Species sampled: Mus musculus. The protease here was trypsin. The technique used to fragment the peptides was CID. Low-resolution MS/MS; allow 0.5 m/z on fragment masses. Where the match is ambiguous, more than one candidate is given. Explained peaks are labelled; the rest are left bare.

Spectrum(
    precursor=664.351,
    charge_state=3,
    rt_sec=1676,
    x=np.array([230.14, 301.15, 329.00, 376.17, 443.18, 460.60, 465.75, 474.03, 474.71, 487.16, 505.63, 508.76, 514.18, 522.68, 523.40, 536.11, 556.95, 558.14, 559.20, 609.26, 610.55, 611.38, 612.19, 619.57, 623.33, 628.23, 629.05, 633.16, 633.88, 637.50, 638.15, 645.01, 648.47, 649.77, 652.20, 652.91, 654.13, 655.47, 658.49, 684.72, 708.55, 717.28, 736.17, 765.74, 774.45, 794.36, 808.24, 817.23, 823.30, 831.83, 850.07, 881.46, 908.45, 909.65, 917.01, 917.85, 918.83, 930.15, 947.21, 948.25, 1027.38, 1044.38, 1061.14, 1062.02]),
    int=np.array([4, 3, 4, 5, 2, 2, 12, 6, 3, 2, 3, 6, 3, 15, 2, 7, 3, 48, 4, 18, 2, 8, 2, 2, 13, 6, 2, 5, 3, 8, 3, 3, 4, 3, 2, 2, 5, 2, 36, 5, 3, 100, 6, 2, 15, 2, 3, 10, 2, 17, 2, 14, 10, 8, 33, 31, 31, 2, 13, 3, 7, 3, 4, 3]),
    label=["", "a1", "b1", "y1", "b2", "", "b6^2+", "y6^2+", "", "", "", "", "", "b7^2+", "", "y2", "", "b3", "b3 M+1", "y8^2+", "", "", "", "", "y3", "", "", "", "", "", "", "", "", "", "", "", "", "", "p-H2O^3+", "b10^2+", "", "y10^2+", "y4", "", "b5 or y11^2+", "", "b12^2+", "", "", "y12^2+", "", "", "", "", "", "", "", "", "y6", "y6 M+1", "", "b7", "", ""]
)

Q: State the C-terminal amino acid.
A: K, that is, lysine.

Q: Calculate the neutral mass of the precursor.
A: Neutral mass = 3 × (m/z − 1.00728) = 1990.031 Da.

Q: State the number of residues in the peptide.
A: It has 13 residues.

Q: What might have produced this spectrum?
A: {"[TMT6plex]-VNDSERNPNLSC[Carbamidomethyl]K[TMT6plex]": "99%"}